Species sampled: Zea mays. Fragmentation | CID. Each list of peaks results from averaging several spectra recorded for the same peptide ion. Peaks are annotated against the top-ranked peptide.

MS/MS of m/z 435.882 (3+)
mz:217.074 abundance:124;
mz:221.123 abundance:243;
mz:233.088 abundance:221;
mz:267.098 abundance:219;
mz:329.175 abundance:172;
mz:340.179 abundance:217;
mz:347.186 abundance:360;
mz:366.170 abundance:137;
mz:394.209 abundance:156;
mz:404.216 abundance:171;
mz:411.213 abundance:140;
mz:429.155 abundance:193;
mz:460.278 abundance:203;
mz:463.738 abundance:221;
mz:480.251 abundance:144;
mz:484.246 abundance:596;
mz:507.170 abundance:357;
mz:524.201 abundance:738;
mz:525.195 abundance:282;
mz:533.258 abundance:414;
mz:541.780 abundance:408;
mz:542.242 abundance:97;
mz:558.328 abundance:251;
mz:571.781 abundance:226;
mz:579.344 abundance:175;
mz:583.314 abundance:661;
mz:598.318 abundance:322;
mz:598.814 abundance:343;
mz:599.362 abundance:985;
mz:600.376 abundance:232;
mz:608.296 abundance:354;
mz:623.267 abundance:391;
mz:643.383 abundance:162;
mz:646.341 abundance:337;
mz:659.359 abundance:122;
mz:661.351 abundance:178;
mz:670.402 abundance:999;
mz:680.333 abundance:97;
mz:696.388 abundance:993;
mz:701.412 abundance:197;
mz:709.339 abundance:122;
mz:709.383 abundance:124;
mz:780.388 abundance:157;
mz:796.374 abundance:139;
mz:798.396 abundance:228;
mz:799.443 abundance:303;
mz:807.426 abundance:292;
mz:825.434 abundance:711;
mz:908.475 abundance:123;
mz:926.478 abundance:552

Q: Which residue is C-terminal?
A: Lysine, K.

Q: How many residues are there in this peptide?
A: It contains 11 residues.

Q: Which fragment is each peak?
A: 329.18 [y3-18], 340.18 [y6-17^2], 347.19 [y3], 366.17 [VHE internal], 404.22 [y7-18^2], 463.74 [y8^2], 484.25 [y4], 571.78 [y10^2], 583.31 [y5], 696.39 [y6], 807.43 [y7-18], 825.43 [y7], 908.48 [y8-18], 926.48 [y8]

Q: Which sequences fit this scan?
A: YDTTELVHEAK
Confidence: very strong

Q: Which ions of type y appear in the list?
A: y3, y4, y5, y6, y7, y8 and y10.